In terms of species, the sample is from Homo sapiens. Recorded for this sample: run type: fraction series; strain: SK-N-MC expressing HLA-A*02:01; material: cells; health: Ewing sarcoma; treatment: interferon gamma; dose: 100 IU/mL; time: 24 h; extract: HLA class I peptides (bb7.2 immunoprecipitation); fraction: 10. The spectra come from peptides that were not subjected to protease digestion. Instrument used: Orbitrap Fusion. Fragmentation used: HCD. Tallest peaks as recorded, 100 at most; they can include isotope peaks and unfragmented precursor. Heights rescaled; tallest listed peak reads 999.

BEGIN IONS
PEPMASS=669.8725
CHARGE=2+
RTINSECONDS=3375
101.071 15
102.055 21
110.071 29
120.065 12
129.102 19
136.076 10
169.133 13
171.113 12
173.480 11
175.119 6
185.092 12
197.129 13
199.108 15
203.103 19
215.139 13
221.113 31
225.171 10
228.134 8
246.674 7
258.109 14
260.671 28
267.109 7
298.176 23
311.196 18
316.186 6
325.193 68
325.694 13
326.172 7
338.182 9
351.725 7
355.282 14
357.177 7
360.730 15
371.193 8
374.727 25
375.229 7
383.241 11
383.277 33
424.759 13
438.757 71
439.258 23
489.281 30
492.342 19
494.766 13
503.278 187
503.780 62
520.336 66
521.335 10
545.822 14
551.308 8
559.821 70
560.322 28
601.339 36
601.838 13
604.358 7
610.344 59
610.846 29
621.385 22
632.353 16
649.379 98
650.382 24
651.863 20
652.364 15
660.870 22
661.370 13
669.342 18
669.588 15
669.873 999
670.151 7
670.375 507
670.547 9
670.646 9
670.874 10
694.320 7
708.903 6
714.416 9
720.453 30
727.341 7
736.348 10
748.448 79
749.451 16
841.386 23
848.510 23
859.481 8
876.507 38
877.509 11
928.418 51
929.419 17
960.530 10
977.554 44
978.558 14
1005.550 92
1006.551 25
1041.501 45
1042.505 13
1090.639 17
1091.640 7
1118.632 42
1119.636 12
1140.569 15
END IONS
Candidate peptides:
- RLLHEVQELTT: secure
Theoretical neutral mass: 1337.7303 Da | Precursor error: +0.1 ppm | Cleavages seen: 8 of 10 | Protein: Dynactin subunit 2 (DCTN2, Q13561) | Residues: 105-115 | Taxon: Homo sapiens
Assigned peaks:
m/z 120.07: y1
m/z 221.11: y2
m/z 383.28: b3
m/z 520.34: b4
m/z 649.38: b5
m/z 325.19: b5++
m/z 748.45: b6
m/z 374.73: b6++
m/z 876.51: b7
m/z 438.76: b7++
m/z 1005.55: b8
m/z 503.28: b8++
m/z 1118.63: b9
m/z 559.82: b9++
m/z 610.34: b10++
m/z 102.06: y1-H2O
m/z 203.10: y2-H2O
m/z 316.19: y3-H2O
m/z 632.35: b5-NH3
m/z 859.48: b7-NH3
m/z 494.77: b8-NH3++
m/z 551.31: b9-NH3++
m/z 601.34: b10-H2O++
m/z 355.28: a3
m/z 492.34: a4
m/z 621.39: a5
m/z 720.45: a6
m/z 848.51: a7
m/z 977.55: a8
m/z 1090.64: a9
m/z 660.87: prec-H2O++
m/z 669.87: prec++
m/z 197.13: LT-H2O internal
m/z 215.14: LT internal
m/z 228.13: VQ internal
m/z 258.11: QE internal
m/z 267.11: HE internal
m/z 357.18: EVQ internal
m/z 371.19: QEL internal
m/z 101.07: imm Q
m/z 110.07: imm H
m/z 325.69: b5++ M+1
m/z 375.23: b6++ M+1
m/z 439.26: b7++ M+1
m/z 503.78: b8++ M+1
m/z 521.34: b4 M+1
m/z 560.32: b9++ M+1
m/z 601.84: b10-H2O++ M+1
m/z 610.85: b10++ M+1
m/z 650.38: b5 M+1
m/z 661.37: prec-H2O++ M+1
m/z 670.38: prec++ M+1
m/z 670.87: prec++ M+2
m/z 749.45: b6 M+1
m/z 877.51: b7 M+1
m/z 978.56: a8 M+1
m/z 1006.55: b8 M+1
m/z 1091.64: a9 M+1
m/z 1119.64: b9 M+1